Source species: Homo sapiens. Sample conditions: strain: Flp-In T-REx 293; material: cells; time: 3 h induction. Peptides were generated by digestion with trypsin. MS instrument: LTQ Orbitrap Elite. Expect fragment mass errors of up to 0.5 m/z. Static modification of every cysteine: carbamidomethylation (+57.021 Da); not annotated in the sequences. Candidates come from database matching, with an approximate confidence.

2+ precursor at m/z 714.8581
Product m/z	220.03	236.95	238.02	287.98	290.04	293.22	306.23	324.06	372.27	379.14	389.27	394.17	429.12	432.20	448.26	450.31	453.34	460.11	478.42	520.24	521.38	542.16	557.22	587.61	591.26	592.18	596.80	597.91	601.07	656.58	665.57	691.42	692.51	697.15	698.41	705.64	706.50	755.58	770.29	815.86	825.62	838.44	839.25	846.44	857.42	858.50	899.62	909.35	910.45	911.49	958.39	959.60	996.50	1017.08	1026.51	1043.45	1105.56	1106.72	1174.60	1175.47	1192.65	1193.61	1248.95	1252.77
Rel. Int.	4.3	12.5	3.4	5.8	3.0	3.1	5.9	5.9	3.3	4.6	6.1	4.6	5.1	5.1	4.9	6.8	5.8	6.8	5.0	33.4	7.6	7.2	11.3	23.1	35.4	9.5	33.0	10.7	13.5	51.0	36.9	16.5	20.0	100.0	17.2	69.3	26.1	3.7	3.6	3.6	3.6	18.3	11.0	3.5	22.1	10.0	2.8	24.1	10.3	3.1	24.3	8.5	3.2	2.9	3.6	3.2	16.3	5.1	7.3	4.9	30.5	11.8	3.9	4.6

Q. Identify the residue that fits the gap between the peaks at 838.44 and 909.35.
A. The difference is 70.91, which corresponds to alanine (A), residue mass 71.04.

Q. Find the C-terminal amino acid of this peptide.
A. R (arginine).

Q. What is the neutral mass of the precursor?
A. The m/z less the proton mass (1.00728), all multiplied by 2, is 1427.702 Da.

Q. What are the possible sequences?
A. {"VHSFTHEAPNQR[Label:13C(6)]": "99%"}

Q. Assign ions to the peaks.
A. b2-NH3 220.03, b2 236.95, b3-H2O 306.23, b3 324.06, y7++ 429.12, y4 520.24, y4 13C 521.38, y5 591.26, y5 13C 592.18, y10++ 596.80, y11++ 665.57, b6-H2O 691.42, precursor-H2O++ 705.64, b7 838.44, b7 13C 839.25, y7 857.42, y7 13C 858.50, b8 909.35, b8 13C 910.45, y8 958.39, y9 1105.56, y9 13C 1106.72, y10-H2O 1174.60, y10 1192.65, y10 13C 1193.61

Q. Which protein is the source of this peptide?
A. tRNA (34-2'-O)-methyltransferase regulator WDR6 (WDR6, Q9NNW5), residues 916 to 927.

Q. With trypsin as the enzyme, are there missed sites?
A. The peptide contains none.

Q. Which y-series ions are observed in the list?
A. y4, y5, y7, y8, y9, y10 and y11.